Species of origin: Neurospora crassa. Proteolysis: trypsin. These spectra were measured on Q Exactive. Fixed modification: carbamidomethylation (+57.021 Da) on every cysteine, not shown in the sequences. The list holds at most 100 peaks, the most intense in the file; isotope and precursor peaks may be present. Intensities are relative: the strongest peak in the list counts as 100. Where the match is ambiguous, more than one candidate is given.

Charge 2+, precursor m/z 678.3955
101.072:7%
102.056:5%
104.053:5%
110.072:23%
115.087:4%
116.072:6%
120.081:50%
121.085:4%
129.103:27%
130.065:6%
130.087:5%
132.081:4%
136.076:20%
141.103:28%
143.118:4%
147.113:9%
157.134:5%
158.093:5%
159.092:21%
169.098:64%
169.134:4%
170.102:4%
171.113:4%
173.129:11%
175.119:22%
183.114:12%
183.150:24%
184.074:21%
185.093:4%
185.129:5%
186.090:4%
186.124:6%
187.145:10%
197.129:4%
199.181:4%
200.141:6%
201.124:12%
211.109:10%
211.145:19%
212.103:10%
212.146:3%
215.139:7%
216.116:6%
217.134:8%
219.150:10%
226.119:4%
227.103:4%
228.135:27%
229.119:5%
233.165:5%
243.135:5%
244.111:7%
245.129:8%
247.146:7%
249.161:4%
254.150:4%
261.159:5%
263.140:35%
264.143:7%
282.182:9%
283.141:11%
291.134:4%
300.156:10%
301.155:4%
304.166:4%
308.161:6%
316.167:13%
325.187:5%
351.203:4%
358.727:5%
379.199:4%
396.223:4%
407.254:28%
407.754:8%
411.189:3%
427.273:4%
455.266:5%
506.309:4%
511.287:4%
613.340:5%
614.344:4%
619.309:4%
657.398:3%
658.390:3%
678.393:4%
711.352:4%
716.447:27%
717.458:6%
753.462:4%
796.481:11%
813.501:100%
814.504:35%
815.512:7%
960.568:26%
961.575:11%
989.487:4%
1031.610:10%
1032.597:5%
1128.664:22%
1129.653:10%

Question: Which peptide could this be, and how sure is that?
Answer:
1. INPAFPPLFLAR - 99%

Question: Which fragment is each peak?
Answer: y1 (175.119); y4 (506.309); y6 (716.447); y6(2+) (358.727); y7 (813.501); y7(2+) (407.254); y8 (960.568); y9 (1031.610); y10 (1128.664); b2 (228.135); b3 (325.187); b4 (396.223); y1-17 (158.093); y7-17 (796.481); y11-17(2+) (613.340); b2-17 (211.109); b3-17 (308.161); b4-17 (379.199); a2 (200.141); p(2+) (678.393); internal NPA (283.141); internal PAF (316.167); internal FPPL (455.266); imm(F) (120.081); imm(F) M+1 (121.085); y7(2+) M+1 (407.754); y7 M+1 (814.504); y7 M+2 (815.512); y8 M+1 (961.575)

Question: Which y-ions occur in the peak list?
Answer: y1, y4, y6, y7, y8, y9 and y10.

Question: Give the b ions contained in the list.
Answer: b2, b3 and b4.

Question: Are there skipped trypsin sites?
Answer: None.